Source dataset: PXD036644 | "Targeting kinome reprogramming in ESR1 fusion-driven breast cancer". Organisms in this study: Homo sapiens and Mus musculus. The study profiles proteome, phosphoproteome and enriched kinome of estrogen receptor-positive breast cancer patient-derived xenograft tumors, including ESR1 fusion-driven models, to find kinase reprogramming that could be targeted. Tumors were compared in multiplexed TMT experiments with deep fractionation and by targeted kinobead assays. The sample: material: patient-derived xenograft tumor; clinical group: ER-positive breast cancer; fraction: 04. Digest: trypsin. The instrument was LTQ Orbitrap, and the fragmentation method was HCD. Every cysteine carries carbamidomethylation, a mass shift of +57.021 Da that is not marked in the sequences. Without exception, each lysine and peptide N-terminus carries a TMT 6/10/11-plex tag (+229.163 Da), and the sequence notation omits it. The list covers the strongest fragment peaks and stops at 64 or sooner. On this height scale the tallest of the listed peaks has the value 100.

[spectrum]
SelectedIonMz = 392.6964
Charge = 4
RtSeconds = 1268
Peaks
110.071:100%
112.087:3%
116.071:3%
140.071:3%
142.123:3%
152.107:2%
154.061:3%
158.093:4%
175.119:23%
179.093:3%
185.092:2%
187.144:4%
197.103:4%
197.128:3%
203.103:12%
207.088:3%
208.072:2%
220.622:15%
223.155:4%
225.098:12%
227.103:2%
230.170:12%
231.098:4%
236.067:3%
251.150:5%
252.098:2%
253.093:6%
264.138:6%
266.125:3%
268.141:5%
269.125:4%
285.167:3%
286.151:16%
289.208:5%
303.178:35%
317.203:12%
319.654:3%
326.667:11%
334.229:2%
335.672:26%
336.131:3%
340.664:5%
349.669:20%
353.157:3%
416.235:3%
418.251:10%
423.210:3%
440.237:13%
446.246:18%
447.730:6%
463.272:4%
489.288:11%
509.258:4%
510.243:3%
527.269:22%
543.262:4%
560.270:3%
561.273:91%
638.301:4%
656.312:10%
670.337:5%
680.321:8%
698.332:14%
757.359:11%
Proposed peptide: SEDHLTESHQR
Confidence: 0.99
Modified residues: only the fixed ones
Calculated mass: 1566.7589 Da
Error: -1.6 ppm
Bond coverage: 10 of 10
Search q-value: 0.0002
Protein: Zinc finger transcription factor Trps1 (TRPS1, Q9UHF7)
Protein positions: 984-994
Species: Homo sapiens
Measured neutral mass: 1566.756 Da
Labelled peaks:
- H immonium, 110.071
- b3, 561.273
- y2, 303.178
- y1, 175.119
- y4, 527.269
- b4²⁺, 349.669
- b2, 446.246
- y2-NH3, 286.151
- y3²⁺, 220.622
- b4, 698.332
- y3, 440.237
- intact tag, 230.170
- b1, 317.203
- internal SH, 225.098
- internal TE-CO, 203.103
- y6, 757.359
- y5, 656.312
- a2, 418.251
- b4-H2O, 680.321
- y4²⁺, 264.138
- b6-H2O²⁺, 447.730
- internal DH, 253.093
- b4-H2O²⁺, 340.664
- a1, 289.208
- a4, 670.337
- internal HL, 251.150
- internal HL-CO, 223.155
- internal SH-CO, 197.103
- b3-H2O, 543.262
- y1-NH3, 158.093
- y4-H2O, 509.258
- y5-H2O, 638.301
- internal TE, 231.098
- internal HQ, 266.125
- internal SH-H2O, 207.088
- y2-H2O, 285.167
- y3-NH3, 423.210
- y4-NH3, 510.243
- y5-H2O²⁺, 319.654
- internal SHQ, 353.157
- R-NH3 immonium, 112.087